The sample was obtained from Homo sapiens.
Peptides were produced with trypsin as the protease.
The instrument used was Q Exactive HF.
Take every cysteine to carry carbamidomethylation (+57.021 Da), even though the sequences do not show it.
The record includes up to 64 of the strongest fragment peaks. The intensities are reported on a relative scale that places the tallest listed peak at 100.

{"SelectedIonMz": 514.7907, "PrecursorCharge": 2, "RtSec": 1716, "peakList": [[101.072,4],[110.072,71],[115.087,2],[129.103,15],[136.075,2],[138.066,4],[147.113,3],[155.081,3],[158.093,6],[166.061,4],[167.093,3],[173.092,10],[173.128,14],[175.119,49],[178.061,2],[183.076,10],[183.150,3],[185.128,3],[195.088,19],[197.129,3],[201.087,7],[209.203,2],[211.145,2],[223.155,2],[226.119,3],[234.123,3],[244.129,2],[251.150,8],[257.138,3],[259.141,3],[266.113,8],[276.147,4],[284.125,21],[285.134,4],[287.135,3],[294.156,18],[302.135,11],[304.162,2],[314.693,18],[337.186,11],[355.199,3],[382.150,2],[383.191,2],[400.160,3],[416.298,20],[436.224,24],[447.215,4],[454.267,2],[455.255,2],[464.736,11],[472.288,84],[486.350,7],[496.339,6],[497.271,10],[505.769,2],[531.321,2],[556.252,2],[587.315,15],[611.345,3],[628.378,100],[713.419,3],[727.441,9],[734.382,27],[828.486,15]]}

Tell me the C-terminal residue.
That is arginine (R).

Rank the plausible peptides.
EATVPDLKR, probability 0.99

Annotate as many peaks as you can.
158.093 (y1-NH3), 173.092 (a2), 175.119 (y1), 183.076 (b2-H2O), 201.087 (b2), 284.125 (b3-H2O), 302.135 (b3), 314.693 (y5++), 383.191 (b4-H2O), 416.298 (y3), 454.267 (PDLK internal), 531.321 (y4), 611.345 (y5-NH3), 628.378 (y5), 727.441 (y6), 828.486 (y7)

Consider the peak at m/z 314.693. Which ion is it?
The ion y5++ gives the peak at m/z 314.693; it corresponds to the last 5 residues (PDLKR), charge 2+.

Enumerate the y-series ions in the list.
y1, y3, y4, y5, y6 and y7.

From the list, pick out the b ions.
b2 and b3.

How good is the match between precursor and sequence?
Calculated m/z 514.7904 implies an error of +0.6 ppm.